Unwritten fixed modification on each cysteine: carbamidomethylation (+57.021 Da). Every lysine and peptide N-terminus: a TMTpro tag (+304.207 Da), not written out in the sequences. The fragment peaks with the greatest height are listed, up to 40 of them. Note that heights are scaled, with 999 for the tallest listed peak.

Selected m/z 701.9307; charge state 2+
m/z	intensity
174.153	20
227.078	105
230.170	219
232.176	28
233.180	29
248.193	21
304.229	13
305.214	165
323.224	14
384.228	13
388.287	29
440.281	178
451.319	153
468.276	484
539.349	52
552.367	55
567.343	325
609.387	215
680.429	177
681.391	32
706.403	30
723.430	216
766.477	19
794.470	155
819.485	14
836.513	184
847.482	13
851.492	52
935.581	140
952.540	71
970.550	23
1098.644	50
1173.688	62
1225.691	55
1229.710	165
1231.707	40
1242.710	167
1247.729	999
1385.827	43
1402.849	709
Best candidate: YVLNGTK
Assignment confidence: toss-up, 50%
Alternatives: YVINGTK (toss-up, 50%)
Peaks accounted for for the first candidate: 305.214 = whole tag, 440.281 = a1+, 451.319 = y1+, 468.276 = b1+, 539.349 = a2+, 552.367 = y2+, 567.343 = b2+, 609.387 = y3+, 680.429 = b3+, 706.403 = y4-NH3+, 723.430 = y4+, 766.477 = a4+, 794.470 = b4+, 819.485 = y5-NH3+, 836.513 = y5+, 851.492 = b5+, 935.581 = y6+, 952.540 = b6+, 1402.849 = precursor+

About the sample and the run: Protein cleavage by trypsin. MS instrument: Orbitrap Exploris 480. Fragment peaks have been charge-reduced to 1+ wherever their charge could be determined.